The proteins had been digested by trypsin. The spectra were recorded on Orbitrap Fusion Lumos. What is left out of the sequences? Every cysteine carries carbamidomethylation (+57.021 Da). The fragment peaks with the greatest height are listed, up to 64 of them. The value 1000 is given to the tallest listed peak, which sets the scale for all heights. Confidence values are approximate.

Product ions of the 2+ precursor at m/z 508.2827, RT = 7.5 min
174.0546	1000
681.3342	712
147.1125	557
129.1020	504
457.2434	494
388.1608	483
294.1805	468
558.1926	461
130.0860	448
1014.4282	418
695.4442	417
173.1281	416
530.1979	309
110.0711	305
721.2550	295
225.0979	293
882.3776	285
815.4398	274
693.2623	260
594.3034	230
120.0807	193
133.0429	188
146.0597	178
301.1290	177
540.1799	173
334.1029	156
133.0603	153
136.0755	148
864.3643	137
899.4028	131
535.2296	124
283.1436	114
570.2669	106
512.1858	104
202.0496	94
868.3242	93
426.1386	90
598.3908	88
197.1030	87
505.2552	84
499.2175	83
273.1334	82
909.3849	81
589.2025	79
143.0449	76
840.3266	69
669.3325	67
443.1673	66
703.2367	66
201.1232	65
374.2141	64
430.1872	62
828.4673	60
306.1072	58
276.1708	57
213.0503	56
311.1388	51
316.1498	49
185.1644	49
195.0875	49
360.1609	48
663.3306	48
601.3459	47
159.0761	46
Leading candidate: TVDVFHAVK (prob. 95%)
PTMs: none | Elemental formula: C47H74N12O13 | Error: +1.0 ppm | Explained intensity: 28% | Backbone bonds with an ion: 4 of 8 | Order not fixed by the main ion series: T1-V2, F5-V8
Peaks accounted for:
147.1125	y1
601.3459	y5
815.4398	y7
201.1232	b2
316.1498	b3
129.1020	y1-18
130.0860	y1-17
681.3342	b6-18
173.1281	a2
110.0711	Imm-H
120.0807	Imm-F